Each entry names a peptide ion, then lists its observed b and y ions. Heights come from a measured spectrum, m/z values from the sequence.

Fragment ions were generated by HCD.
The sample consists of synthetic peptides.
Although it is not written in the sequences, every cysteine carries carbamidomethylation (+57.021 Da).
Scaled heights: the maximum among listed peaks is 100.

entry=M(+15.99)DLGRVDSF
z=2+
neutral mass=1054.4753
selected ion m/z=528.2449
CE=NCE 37
ProductMz	I	ion
166.09	47	y1
253.12	19	y2
263.07	32	b2
312.16	10	y5(2+)
368.15	1	y3
376.15	11	b3
402.19	2	b7(2+)
589.28	5	b5
623.31	5	y5
680.34	100	y6
688.34	2	b6
793.42	58	y7
803.37	12	b7
908.45	36	y8
//

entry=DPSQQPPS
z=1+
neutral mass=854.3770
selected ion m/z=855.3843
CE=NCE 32
ProductMz	I	ion
203.10	27	y2
213.09	7	b2
300.12	6	b3
300.16	100	y3
428.18	19	b4
556.24	33	b5
653.29	4	b6
//

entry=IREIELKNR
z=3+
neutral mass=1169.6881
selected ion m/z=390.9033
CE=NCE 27
ProductMz	I	ion
175.12	10	y1
209.13	8	y3(2+)
265.67	62	y4(2+)
270.19	8	b2
289.16	37	y2
321.18	13	b5(2+)
330.20	4	y5(2+)
386.74	13	y6(2+)
399.24	71	b3
417.26	71	y3
512.32	54	b4
530.34	54	y4
641.36	100	b5
659.38	25	y5
754.45	12	b6
772.47	2	y6
//

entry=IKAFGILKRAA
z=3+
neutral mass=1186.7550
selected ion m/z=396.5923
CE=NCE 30
ProductMz	I	ion
242.19	5	b2
279.69	9	y5(2+)
313.22	2	b3
317.19	10	y3
336.23	4	y6(2+)
364.74	28	y7(2+)
438.28	53	y8(2+)
445.29	35	y4
473.80	86	y9(2+)
517.31	7	b5
537.84	100	y10(2+)
558.37	55	y5
630.40	3	b6
671.46	9	y6
728.48	53	y7
875.55	26	y8
946.58	18	y9
//

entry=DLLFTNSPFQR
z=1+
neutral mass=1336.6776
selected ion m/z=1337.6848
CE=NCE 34
ProductMz	I	ion
175.12	100	y1
229.12	30	b2
303.18	12	y2
342.20	41	b3
489.27	10	b4
547.30	44	y4
590.32	9	b5
634.33	25	y5
704.36	3	b6
748.37	10	y6
791.39	13	b7
849.42	8	y7
1222.66	12	y10
//

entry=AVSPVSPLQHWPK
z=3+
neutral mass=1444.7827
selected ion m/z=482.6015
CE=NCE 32
ProductMz	I	ion
147.11	11	y1
171.11	64	b2
244.17	52	y2
258.14	12	b3
284.16	52	y4(2+)
404.73	1	y6(2+)
430.24	20	y3
453.25	38	y7(2+)
496.77	27	y8(2+)
546.30	9	y9(2+)
567.30	16	y4
594.83	31	y10(2+)
638.35	30	b7
695.36	10	y5
808.45	6	y6
905.50	100	y7
992.53	29	y8
1091.60	8	y9
//

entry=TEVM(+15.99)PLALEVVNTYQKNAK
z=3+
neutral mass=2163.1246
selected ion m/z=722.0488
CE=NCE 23
ProductMz	I	ion
231.10	31	b2
330.17	13	b3
477.20	18	b4
703.89	3	y12(2+)
739.40	3	y13(2+)
795.95	1	y14(2+)
844.47	100	y15(2+)
917.99	38	y16(2+)
966.50	3	y8
967.52	41	y17(2+)
//

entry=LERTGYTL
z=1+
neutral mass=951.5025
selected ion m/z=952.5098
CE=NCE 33
ProductMz	I	ion
233.15	5	y2
243.13	7	b2
399.24	14	b3
500.28	4	b4
710.38	23	y6
720.37	6	b6
821.42	8	b7
839.43	100	y7
//

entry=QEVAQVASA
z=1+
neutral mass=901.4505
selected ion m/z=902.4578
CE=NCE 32
ProductMz	I	ion
177.09	12	y2
248.12	5	y3
258.11	99	b2
347.19	4	y4
357.18	100	b3
428.21	82	b4
475.25	6	y5
556.27	56	b5
655.34	24	b6
726.38	7	b7
//

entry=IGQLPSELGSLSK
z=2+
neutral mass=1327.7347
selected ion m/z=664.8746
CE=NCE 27
ProductMz	I	ion
147.11	2	y1
171.11	3	b2
234.14	2	y2
299.17	49	b3
412.26	13	b4
459.25	8	y9(2+)
491.28	4	y5
515.79	4	y10(2+)
579.82	2	y11(2+)
604.37	4	y6
608.33	1	y12(2+)
733.41	1	y7
820.44	4	y8
917.49	100	y9
1030.58	14	y10
1215.66	5	y12
//

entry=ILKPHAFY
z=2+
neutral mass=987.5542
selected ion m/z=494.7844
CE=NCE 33
ProductMz	I	ion
182.08	58	y1
227.18	33	b2
329.15	32	y2
330.71	11	b6(2+)
381.70	7	y6(2+)
404.25	7	b7(2+)
438.24	9	y7(2+)
537.25	47	y4
589.38	6	b5
634.30	100	y5
660.42	21	b6
762.39	95	y6
807.49	4	b7
875.48	51	y7
//